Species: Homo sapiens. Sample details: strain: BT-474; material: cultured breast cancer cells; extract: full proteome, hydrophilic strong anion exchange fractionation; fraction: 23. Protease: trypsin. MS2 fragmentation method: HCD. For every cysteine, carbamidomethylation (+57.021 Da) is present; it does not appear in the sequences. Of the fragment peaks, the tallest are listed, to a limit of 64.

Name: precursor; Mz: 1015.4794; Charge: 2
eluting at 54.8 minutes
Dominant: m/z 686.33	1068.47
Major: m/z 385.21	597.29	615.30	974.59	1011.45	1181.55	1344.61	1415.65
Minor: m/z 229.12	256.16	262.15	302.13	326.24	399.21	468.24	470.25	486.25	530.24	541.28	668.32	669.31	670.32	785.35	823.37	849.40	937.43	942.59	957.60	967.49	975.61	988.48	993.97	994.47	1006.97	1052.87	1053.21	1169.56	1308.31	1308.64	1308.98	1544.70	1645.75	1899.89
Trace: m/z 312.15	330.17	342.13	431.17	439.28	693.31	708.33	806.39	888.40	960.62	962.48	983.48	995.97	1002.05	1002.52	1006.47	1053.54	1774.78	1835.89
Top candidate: [Carbamyl]-IVETEAYLGPEDEAAHSR, high, 99%
Theoretical neutral mass: 2028.9389 Da
Share of listed intensity explained: 74%
Source protein: DNA-3-methyladenine glycosylase (MPG, P29372)
Location: 121-138
Protein's organism: Homo sapiens
Measured neutral mass: 2028.944 Da
Matched peaks: y10 (1068.47); b6 (686.33); y11 (1181.55); y9 (1011.45); b5-H2O (597.29); y12 (1344.61); b5 (615.30); y13 (1415.65); b3 (385.21); b7 (849.40); b2 (256.16); b4-H2O (468.24); b4 (486.25); y6 (670.32); precursor-NH3++ (1006.97); y3 (399.21); y15 (1645.75); y14 (1544.70); y2 (262.15); y17++ (937.43); b6-H2O (668.32); int. TEA (302.13); y15++ (823.37); y4 (470.25); y5 (541.28); int. VE (229.12); y7 (785.35); int. VET-H2O (312.15); int. VET (330.17); int. ETEA (431.17); y13++ (708.33); precursor-H2O++ (1006.47); y16 (1774.78); b8 (962.48); int. PED (342.13)